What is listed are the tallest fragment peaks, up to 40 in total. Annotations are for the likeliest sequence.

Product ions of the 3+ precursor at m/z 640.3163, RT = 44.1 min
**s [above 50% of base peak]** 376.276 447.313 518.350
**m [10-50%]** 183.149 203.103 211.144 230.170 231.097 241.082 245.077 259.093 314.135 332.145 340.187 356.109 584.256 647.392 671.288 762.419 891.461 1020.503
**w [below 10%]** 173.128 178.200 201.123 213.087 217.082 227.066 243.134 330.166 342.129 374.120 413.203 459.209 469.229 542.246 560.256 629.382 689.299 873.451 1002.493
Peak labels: 376.276 = y1 +K(+229.16); 447.313 = y2 +A; 518.350 = y3 +A; 647.392 = y4 +E; 762.419 = y5 +D; 891.461 = y6 +E; 1020.503 = y7 +E; 231.097 = b2 +TE; 332.145 = b3 +T; 560.256 = b5 +VE; 689.299 = b6 +E; 629.382 = y4-H2O; 873.451 = y6-H2O; 1002.493 = y7-H2O; 213.087 = b2-H2O; 314.135 = b3-H2O; 413.203 = b4-H2O; 542.246 = b5-H2O; 671.288 = b6-H2O; 203.103 = a2; 173.128 = int. TV-CO; 183.149 = int. PL-CO; 201.123 = int. TV; 211.144 = int. PL; 217.082 = int. ED-CO; 227.066 = int. ED-H2O; 241.082 = int. EE-H2O; 243.134 = int. LE; 245.077 = int. ED; 259.093 = int. EE; 330.166 = int. ETV; 340.187 = int. EPL; 356.109 = int. EED-H2O; 374.120 = int. EED; 459.209 = int. ETVE; 469.229 = int. EEPL; 584.256 = int. PLEED; 230.170 = whole tag
Candidate: TETVEEPLEEDEAAK(+229.16)
Confidence in the match: 99%
Other possibilities: n/a
Elemental formula: C78[13C]4H132N17[15N]O34
Mass error: +0.7 ppm
Share of listed intensity explained: 98%
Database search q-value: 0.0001
Taxon: Mus musculus
Stretches of unproven order: T1-E2, V4-E5, P7-L8

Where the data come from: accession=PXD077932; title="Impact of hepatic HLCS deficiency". The sample was sourced from Mus musculus. Cleaved with trypsin. Mass spectrometer: Orbitrap Fusion Lumos. Fragmentation method: HCD.